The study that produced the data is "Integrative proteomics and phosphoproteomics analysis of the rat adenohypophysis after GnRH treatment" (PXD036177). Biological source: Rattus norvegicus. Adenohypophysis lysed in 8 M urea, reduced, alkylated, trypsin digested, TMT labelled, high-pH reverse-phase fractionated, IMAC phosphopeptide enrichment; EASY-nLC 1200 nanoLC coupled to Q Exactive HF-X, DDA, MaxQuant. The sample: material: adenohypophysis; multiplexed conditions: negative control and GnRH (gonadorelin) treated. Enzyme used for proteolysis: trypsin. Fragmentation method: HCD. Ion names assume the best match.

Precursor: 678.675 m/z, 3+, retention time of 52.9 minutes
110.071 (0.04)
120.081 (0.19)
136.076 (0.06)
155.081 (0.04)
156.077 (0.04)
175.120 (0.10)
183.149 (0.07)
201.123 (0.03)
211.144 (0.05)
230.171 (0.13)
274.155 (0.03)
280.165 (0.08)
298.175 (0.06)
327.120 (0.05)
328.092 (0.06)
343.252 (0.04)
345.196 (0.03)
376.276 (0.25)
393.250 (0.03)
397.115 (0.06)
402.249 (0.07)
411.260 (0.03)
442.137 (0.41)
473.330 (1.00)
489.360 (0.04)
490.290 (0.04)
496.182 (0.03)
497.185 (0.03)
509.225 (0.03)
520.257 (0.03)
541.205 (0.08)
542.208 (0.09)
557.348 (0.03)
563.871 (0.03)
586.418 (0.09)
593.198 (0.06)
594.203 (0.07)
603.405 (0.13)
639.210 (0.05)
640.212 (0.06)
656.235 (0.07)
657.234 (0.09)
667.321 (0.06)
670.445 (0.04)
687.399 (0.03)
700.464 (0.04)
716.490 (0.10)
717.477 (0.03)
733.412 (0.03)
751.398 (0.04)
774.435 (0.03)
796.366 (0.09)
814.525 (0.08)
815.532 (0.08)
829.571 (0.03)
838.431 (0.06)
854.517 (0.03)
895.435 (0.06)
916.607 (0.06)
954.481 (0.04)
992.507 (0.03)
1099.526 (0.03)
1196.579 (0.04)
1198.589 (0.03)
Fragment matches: y1 175.120; y4 520.257; y5 667.321; y6 796.366; y7 895.435; y9 1099.526; y10 1196.579; b1 343.252; b2 490.290; b4 751.398; b5 838.431; b7 992.507; b4-CH4SO 687.399; b5-CH4SO 774.435; imm F 120.081; intact tag 230.171
Best hit: (tmt)-LM(ox)FNSPGFVEFVMDR
P(correct): 99%
Modified residues: a TMT 6/10/11-plex tag on the N-terminus and oxidation on M2; Chemical formula: C90[13C]4H141N20[15N]O25S2; Matched intensity: 19%; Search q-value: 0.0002; Precursor neutral mass: 2033.003 Da